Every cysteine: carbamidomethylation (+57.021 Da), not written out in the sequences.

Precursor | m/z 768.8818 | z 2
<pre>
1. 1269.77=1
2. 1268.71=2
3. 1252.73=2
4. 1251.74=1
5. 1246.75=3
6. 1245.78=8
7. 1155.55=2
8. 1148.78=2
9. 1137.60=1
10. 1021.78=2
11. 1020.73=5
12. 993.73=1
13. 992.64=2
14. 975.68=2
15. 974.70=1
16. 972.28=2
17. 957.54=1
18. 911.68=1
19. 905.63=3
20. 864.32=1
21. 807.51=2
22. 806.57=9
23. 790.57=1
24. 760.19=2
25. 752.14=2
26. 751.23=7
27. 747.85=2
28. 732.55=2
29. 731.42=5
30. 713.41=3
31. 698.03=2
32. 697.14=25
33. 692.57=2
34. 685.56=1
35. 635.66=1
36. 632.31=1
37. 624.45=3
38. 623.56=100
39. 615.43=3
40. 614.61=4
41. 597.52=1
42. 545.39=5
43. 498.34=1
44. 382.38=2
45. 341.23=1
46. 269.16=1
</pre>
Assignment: GSFPQDVNFYINK[Label:13C(6)15N(2)]
Reliability: 99%
PTMs: a heavy SILAC label on K13
Elemental formula: C65[13C]6H101N15[15N]2O21
Theoretical neutral mass: 1535.7500 Da
Mass error: -0.6 ppm
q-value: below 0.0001
Taxon: Staphylococcus aureus
Order not shown by the fragments: G1-S2, P4-Q5, N12-K13
Fragment annotation:
y_3	382.38
y_4	545.39
y_10²⁺	623.56
y_5	692.57
y_11²⁺	697.14
b_7-H2O	713.41
b_7	731.42
b_7 13C	732.55
p-H2O²⁺	760.19
y_6	806.57
y_6 13C	807.51
y_7	905.63
y_8	1020.73
y_8 13C	1021.78
y_10	1245.78
y_10 13C	1246.75
b_11	1268.71
b_11 13C	1269.77

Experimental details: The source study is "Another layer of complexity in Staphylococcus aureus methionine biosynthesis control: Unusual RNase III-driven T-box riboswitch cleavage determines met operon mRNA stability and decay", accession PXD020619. Species of origin: Staphylococcus aureus subsp. aureus str. Newman. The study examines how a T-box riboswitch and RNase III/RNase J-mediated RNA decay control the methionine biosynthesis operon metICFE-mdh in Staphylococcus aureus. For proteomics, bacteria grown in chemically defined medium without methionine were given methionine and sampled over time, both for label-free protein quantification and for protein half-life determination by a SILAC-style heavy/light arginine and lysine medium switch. Conditions of this sample: strain: Newman; material: cells; medium: chemically defined medium without methionine; treatment: methionine addition after methionine deprivation; dose: 10 mM methionine. Protein cleavage by trypsin. The fragment scans are low resolution (about ±0.5 m/z).